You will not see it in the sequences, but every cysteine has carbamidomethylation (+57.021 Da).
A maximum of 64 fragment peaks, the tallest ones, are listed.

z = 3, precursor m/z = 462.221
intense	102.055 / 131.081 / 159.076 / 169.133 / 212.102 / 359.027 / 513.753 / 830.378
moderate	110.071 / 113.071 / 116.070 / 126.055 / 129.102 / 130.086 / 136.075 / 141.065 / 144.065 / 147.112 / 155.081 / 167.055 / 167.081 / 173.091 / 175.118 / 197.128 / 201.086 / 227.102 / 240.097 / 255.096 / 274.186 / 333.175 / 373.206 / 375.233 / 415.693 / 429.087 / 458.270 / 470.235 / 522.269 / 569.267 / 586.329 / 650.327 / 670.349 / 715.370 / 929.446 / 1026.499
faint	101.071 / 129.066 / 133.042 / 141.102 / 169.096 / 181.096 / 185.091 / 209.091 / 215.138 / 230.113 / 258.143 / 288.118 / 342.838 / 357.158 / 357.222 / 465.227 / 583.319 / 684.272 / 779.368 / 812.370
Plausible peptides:
1. ASAEPVCSLHGEK (0.99)
Modified residues: only the fixed ones
Protein match: Tripartite motif containing 35-13 (A0A671XWG1)
Taxon: Sparus aurata
Matched peaks: int. PV-CO 169.133; y9^2 513.753; y7 830.378; a2 131.081; b2 159.076; Imm-E 102.055; b3-H2O 212.102; int. PV 197.128; y1-H2O 129.102; int. AE-CO 173.091; y4 470.235; y1 147.112; int. AE 201.086; y9 1026.499; y6 670.349; y3 333.175; y8 929.446; Imm-H 110.071; y1-NH3 130.086; b2-H2O 141.065; y10-H2O^2 569.267; int. EP 227.102; y7^2 415.693; Imm-C(cam) 133.042; y8^2 465.227; int. SAE 288.118; b3 230.113; int. EP-H2O 209.091; y5 583.319; int. PVC 357.158; y2-H2O 258.143; y7-H2O 812.370

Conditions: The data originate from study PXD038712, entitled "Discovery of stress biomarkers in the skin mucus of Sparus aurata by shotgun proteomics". Species sampled: Sparus aurata. The sample: material: skin mucus; treatment: hypoxia. Peptides were generated by digestion with trypsin. Spectrometer: Q Exactive.